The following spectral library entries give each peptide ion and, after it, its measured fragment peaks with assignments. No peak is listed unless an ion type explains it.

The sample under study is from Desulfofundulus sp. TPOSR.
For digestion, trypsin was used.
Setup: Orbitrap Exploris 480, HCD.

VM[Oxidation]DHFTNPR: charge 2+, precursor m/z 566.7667
[886.420,35] y7;
[771.390,22] y6;
[646.262,4] b5;
[634.334,45] y5;
[582.267,2] b5-CH4SO;
[534.767,100] p-CH4SO^2+;
[517.231,29] y8^2+;
[508.222,2] y8-H2O^2+;
[499.200,5] b4;
[487.264,25] y4;
[485.231,24] y8-CH4SO^2+;
[471.202,6] b8-NH3^2+;
[443.714,23] y7^2+;
[435.200,4] y7-NH3^2+;
[434.705,4] y7-H2O^2+;
[386.201,25] y6^2+;
[369.186,3] y3-NH3;
[362.139,3] b3;
[298.139,2] b3-CH4SO;
[272.172,10] y2;
[255.144,5] y2-NH3;
[253.093,4] int(DH);
[247.112,5] b2;
[225.097,3] int(DH-CO);
[183.113,4] b2-CH4SO;
[175.118,6] y1;
[110.072,13] H immonium
Confidence: 99%

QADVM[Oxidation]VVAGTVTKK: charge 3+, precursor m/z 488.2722
[902.572,11] y9;
[803.503,29] y8;
[741.360,4] b7-H2O;
[704.434,100] y7;
[686.423,8] y7-H2O;
[660.303,24] b6;
[642.294,27] b6-H2O;
[633.396,44] y6;
[632.352,6] y12^2+;
[576.375,7] y5;
[574.842,5] y11^2+;
[561.236,32] b5;
[544.213,25] b5-NH3;
[543.226,26] b5-H2O;
[525.307,17] y10^2+;
[493.309,7] y10-CH4SO^2+;
[475.325,9] y4;
[451.791,5] y9^2+;
[414.200,11] b4;
[402.254,7] y8^2+;
[397.173,13] b4-NH3;
[396.190,8] b4-H2O;
[376.257,15] y3;
[362.140,7] int(DVM[Oxidation]);
[352.721,10] y7^2+;
[346.182,5] int(VM[Oxidation]V);
[317.201,5] y6^2+;
[275.209,8] y2;
[247.112,8] int(VM[Oxidation]);
[230.151,11] int(TK);
[219.117,7] int(VM[Oxidation]-CO);
[183.077,7] b2-NH3;
[147.113,13] y1;
[130.087,7] y1-NH3;
[129.103,25] y1-H2O;
[101.071,5] a1
Confidence: 99%

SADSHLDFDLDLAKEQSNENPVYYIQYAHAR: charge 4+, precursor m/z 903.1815
[1400.626,18] b13;
[1380.736,17] y11;
[1329.598,11] b12;
[1295.107,14] b23^2+;
[1283.675,6] y10;
[1216.517,23] b11;
[1213.566,22] b22^2+;
[1184.592,92] y9;
[1115.509,100] b20^2+;
[1106.991,21] b20-NH3^2+;
[1101.498,9] b10;
[1058.483,32] b19^2+;
[1041.490,10] y17^2+;
[1021.523,56] y8;
[1004.489,6] y8-NH3;
[993.967,13] b18^2+;
[988.410,14] b9;
[936.945,11] b17^2+;
[899.174,15] p-NH3^4+ isotope;
[898.931,11] p-NH3^4+;
[893.426,11] b16^2+;
[863.746,6] b23^3+;
[858.462,50] y7;
[776.694,17] b21^3+ isotope;
[776.355,10] b21^3+;
[745.376,69] y6;
[744.009,8] b20^3+;
[726.311,11] b7;
[705.993,7] b19^3+;
[691.359,20] y11^2+ isotope;
[690.860,17] y11^2+;
[665.313,7] b12^2+;
[617.318,37] y5;
[611.280,13] b6;
[608.759,20] b11^2+;
[592.796,20] y9^2+;
[511.269,10] y8^2+;
[498.196,14] b5;
[454.257,20] y4;
[429.733,14] y7^2+;
[383.216,17] y3;
[327.136,10] int(YY);
[197.130,8] int(PV);
[175.119,8] y1;
[169.135,21] int(PV-CO);
[136.076,61] Y immonium
Confidence: 99%

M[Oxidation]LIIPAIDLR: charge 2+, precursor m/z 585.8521
[910.580,38] y8;
[797.491,52] y7;
[684.407,100] y6;
[667.379,3] y6-NH3;
[553.852,2] p-CH4SO^2+;
[487.300,4] b4;
[423.298,3] b4-CH4SO;
[397.211,3] int(PAID);
[374.212,67] b3;
[356.205,3] b3-H2O;
[346.218,5] a3;
[342.708,4] y6^2+;
[310.215,7] b3-CH4SO;
[288.204,30] y2;
[282.184,4] int(IPA);
[261.128,36] b2;
[233.133,38] a2;
[197.129,2] b2-CH4SO;
[175.119,7] y1
Confidence: 99%